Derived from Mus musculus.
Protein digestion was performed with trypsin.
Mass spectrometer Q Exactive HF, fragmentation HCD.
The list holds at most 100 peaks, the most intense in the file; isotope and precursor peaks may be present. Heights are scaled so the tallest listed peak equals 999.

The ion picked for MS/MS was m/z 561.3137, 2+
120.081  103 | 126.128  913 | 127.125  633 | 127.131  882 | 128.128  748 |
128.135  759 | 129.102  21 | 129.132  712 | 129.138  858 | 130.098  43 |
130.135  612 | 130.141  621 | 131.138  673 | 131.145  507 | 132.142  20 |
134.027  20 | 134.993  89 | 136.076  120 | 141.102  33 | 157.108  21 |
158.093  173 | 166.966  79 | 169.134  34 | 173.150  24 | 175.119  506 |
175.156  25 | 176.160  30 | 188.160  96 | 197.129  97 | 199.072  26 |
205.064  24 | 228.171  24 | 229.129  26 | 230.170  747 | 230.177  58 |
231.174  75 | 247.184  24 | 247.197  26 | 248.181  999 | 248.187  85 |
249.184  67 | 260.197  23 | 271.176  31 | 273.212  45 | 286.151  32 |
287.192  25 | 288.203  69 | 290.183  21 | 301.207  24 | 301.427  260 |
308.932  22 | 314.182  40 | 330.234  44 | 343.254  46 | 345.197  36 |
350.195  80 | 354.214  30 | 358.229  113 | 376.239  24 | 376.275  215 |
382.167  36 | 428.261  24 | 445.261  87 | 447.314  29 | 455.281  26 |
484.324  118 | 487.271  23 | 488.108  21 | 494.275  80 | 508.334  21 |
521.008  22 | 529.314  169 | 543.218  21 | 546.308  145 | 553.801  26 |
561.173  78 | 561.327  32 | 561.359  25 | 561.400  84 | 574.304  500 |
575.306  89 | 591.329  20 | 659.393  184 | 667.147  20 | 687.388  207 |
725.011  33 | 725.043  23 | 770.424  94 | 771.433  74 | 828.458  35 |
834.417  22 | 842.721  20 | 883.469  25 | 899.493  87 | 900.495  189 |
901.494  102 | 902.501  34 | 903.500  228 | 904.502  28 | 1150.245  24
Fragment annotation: [(126.128, "tag reporter"), (127.125, "tag reporter"), (127.131, "tag reporter"), (128.128, "tag reporter"), (128.135, "tag reporter"), (129.132, "tag reporter"), (129.138, "tag reporter"), (130.135, "tag reporter"), (130.141, "tag reporter"), (131.138, "tag reporter"), (131.145, "tag reporter"), (132.142, "tag reporter M+1"), (157.108, "y1-H2O"), (158.093, "y1-NH3"), (175.119, "y1"), (230.170, "whole tag"), (231.174, "whole tag M+1"), (271.176, "y2-NH3"), (287.192, "b1"), (288.203, "y2"), (330.234, "a2"), (358.229, "b2"), (445.261, "b3"), (484.324, "y4-CH4SO"), (529.314, "precursor-CH4SO++"), (546.308, "a4"), (574.304, "b4"), (575.306, "b4 M+1"), (659.393, "a5"), (687.388, "b5"), (770.424, "b6-CH4SO"), (771.433, "y7-CH4SO"), (834.417, "b6")]
Proposed peptide: [+229.1629]-GASEIM[+15.9949]LR (high)
Modified residues: a TMT 6/10/11-plex tag on the N-terminus and oxidation on M6
Error: +1.3 ppm
Backbone bonds with an ion: 7 of 7
Taxon: Mus musculus
Precursor neutral mass: 1120.613 Da
Residues whose order the peaks leave open: none